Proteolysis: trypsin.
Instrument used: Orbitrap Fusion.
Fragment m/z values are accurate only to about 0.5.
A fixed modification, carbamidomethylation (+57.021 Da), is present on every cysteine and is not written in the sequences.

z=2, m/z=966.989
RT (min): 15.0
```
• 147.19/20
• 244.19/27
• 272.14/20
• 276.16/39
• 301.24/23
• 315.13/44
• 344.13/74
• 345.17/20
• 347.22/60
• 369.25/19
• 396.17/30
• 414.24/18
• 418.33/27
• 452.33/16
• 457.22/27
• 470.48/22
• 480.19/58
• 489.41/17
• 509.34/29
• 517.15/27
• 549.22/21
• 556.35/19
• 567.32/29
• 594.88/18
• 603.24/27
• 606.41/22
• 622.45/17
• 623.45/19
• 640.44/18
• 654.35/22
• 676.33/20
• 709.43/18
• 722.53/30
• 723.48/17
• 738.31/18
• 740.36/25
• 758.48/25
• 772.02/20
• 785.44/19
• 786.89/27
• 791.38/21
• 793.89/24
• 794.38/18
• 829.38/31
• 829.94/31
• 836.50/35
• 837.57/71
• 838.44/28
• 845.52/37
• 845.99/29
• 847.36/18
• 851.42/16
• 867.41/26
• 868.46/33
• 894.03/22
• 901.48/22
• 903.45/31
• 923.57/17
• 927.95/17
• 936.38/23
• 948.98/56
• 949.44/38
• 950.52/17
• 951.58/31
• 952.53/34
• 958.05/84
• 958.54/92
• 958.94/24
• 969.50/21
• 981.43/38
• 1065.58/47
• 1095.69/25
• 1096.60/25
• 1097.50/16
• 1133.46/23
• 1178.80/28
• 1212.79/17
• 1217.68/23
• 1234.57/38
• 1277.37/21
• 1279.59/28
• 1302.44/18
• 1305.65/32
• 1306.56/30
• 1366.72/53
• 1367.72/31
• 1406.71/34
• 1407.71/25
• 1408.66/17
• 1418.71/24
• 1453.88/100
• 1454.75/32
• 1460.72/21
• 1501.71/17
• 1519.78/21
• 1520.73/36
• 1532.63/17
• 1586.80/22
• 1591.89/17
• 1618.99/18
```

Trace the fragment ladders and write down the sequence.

In neutral form, the 2+ precursor at m/z 966.989 has a mass of 1931.963 Da.

Take water plus a proton (19.018) as the start and read the y series from the C-terminus:
y1 147.19: +128.17 = K/Q
y2 276.16: +128.97 = E
y3 347.22: +71.06 = A
y4 418.33: +71.11 = A
y5 489.41: +71.08 = A
y ion 837.57: +348.16 = an unassigned stretch
y ion 952.53: +114.96 = D
y ion 1065.58: +113.05 = L/I
y ion 1178.80: +113.22 = L/I
y ion 1279.59: +100.79 = T
y ion 1366.72: +87.13 = S
y ion 1453.88: +87.16 = S
Mass difference, last y ion to MH+: 479.09 = an unassigned stretch

Here is the b series, read from the N-terminus and starting from a proton (1.007):
b2 244.19: +243.18 = a mass that would fit D + K/Q, or E + N, or G + W, or R + S
b4 480.19: +236.00 = a mass that would fit H + V
b5 567.32: +87.13 = S
b6 654.35: +87.03 = S
b8 868.46: +214.11 = a mass that would fit D + V, or L/I + T
b9 981.43: +112.97 = L/I
b10 1096.60: +115.17 = D
b ion 1586.80: +490.20 = an unassigned stretch
From the last b ion up to MH+ less water: 328.16 = an unassigned stretch

Putting the steps together: <243.18><236.00>SSTLLD<348.16>AAAE(K/Q). This is not a full sequence. I and L are not distinguished.

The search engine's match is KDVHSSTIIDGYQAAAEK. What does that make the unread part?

243.18 = KD (calculated 243.122)
236.00 = VH (calculated 236.127)
348.16 = GYQ (calculated 348.143)
The whole peptide comes to 1931.959 Da, against 1931.963 measured.

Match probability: 99%
Fragment assignments: 147.19 -> y1, 276.16 -> y2, 347.22 -> y3, 418.33 -> y4, 489.41 -> y5, 837.57 -> y8, 952.53 -> y9, 1065.58 -> y10, 1178.80 -> y11, 1279.59 -> y12, 640.44 -> y12^2+, 1366.72 -> y13, 1453.88 -> y14, 845.52 -> y16^2+, 244.19 -> b2, 480.19 -> b4, 567.32 -> b5, 654.35 -> b6, 868.46 -> b8, 981.43 -> b9, 1096.60 -> b10, 1586.80 -> b15, 549.22 -> b5-H2O, 738.31 -> b7-NH3, 851.42 -> b8-NH3, 315.13 -> a3, 452.33 -> a4, 894.03 -> b17^2+ or y17-H2O^2+, 958.05 -> parent-H2O^2+, 838.44 -> y8 M+1, 1097.50 -> b10 M+1, 1367.72 -> y13 M+1, 1454.75 -> y14 M+1